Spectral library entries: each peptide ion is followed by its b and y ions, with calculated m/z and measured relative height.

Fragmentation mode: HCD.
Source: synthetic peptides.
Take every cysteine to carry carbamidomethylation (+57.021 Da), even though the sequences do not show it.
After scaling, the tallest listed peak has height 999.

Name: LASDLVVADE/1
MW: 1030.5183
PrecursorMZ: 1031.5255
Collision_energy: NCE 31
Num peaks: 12
148.060 50 y1
185.128 150 b2
263.087 100 y2
272.160 50 b3
334.124 80 y3
387.187 999 b4
433.193 80 y4
500.271 679 b5
532.261 40 y5
599.340 749 b6
698.408 170 b7
769.445 40 b8

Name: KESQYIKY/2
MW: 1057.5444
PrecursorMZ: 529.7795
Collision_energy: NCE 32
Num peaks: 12
182.081 303 y1
258.145 121 b2
310.176 938 y2
345.177 30 b3
423.260 121 y3
473.235 151 b4
586.324 91 y4
636.299 484 b5
749.383 999 b6
801.414 303 y6
877.478 121 b7
930.457 333 y7

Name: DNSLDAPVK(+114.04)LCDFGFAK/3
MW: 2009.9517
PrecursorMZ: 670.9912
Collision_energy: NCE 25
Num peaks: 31
147.113 40 y1
218.150 50 y2
230.077 330 b2
317.109 170 b3
365.218 20 y3
422.240 60 y4
422.687 40 y7^2
430.193 30 b4
479.229 30 y8^2
527.762 40 b9^2
545.220 30 b5
569.308 120 y5
584.304 20 b10^2
600.298 220 y9^2
616.257 50 b6
649.832 20 y10^2
684.335 170 y6
698.358 999 y11^2
733.877 420 y12^2
791.390 539 y13^2
795.367 30 b13^2
812.378 40 b8
844.366 370 y7
847.932 260 y14^2
891.448 410 y15^2
948.470 10 y16^2
957.450 260 y8
1054.516 30 b9
1199.588 70 y9
1298.656 10 y10
1395.709 50 y11

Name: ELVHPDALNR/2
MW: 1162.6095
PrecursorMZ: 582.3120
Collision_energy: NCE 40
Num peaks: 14
175.119 140 y1
243.134 200 b2
289.162 30 y2
343.185 60 y6^2
402.246 20 y3
411.714 80 y7^2
461.249 30 y8^2
473.283 609 y4
479.261 20 b4
588.310 110 y5
685.363 999 y6
762.378 10 b7
822.422 150 y7
921.490 50 y8

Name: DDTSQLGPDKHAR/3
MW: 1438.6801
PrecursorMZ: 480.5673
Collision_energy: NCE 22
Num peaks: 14
231.061 340 b2
256.159 20 y4^2
332.109 80 b3
362.198 50 y6^2
383.215 20 y3
390.709 210 y7^2
447.251 140 y8^2
511.281 140 y9^2
547.199 10 b5
554.797 569 y10^2
605.320 999 y11^2
660.284 10 b6
662.834 50 y12^2
780.411 10 y7

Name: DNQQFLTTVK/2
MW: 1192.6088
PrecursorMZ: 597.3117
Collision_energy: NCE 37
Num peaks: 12
147.113 659 y1
230.077 579 b2
246.181 430 y2
347.229 579 y3
358.136 280 b3
448.277 999 y4
486.194 80 b4
561.361 629 y5
633.263 50 b5
708.429 829 y6
836.488 290 y7
964.546 100 y8

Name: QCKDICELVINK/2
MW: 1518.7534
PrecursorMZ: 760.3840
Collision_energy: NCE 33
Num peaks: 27
147.113 250 y1
261.156 999 y2
289.096 130 b2
374.240 599 y3
403.170 150 b6^2
417.191 10 b3
467.691 80 b7^2
473.308 200 y4
524.234 110 b8^2
532.218 40 b4
573.768 30 b9^2
586.392 110 y5
616.339 110 y10^2
645.302 50 b5
687.331 20 b11^2
696.355 120 y11^2
715.435 60 y6
805.333 10 b6
875.466 210 y7
934.376 50 b7
988.550 120 y8
1047.460 50 b8
1103.577 190 y9
1146.528 60 b9
1231.672 130 y10
1259.612 20 b10
1391.702 20 y11

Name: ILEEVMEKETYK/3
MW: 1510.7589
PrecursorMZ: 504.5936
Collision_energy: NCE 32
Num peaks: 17
147.113 440 y1
227.175 260 b2
310.176 150 y2
411.224 220 y3
464.726 200 y7^2
514.260 350 y8^2
540.266 190 y4
578.781 340 y9^2
584.329 60 b5
643.303 789 y10^2
668.361 380 y5
699.845 819 y11^2
797.404 509 y6
928.444 999 y7
1027.513 450 y8
1156.555 350 y9
1285.598 70 y10

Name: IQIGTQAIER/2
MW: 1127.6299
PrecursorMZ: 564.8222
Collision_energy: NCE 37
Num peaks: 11
175.119 230 y1
242.150 719 b2
304.162 70 y2
355.234 20 b3
417.246 60 y3
488.283 160 y4
616.341 100 y5
717.389 100 y6
774.410 799 y7
887.495 999 y8
1015.553 50 y9

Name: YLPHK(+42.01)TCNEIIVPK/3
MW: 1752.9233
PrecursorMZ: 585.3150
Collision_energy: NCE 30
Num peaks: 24
147.113 80 y1
244.166 999 y2
277.155 180 b2
343.234 160 y3
391.713 10 b6^2
456.318 130 y4
528.750 20 b8^2
569.402 120 y5
593.271 170 b9^2
649.814 30 b10^2
681.372 30 b5
690.869 90 y11^2
698.445 50 y6
739.395 519 y12^2
782.420 30 b6
795.937 20 y13^2
812.488 50 y7
942.450 20 b7
972.518 20 y8
1056.493 20 b8
1073.566 40 y9
1185.536 50 b9
1243.672 50 y10
1298.620 20 b10

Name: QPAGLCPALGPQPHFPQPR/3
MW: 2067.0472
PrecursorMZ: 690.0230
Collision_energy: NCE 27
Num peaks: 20
226.119 40 b2
272.172 10 y2
439.735 90 y7^2
467.261 60 b5
497.283 130 y4
552.291 70 y9^2
580.802 240 y10^2
637.344 120 y11^2
644.352 70 y5
672.862 50 y12^2
721.389 999 y13^2
781.410 30 y6
801.404 450 y14^2
878.463 210 y7
886.457 40 y16^2
921.975 90 y17^2
947.475 60 b18^2
1103.574 60 y9
1160.596 90 y10
1273.680 10 y11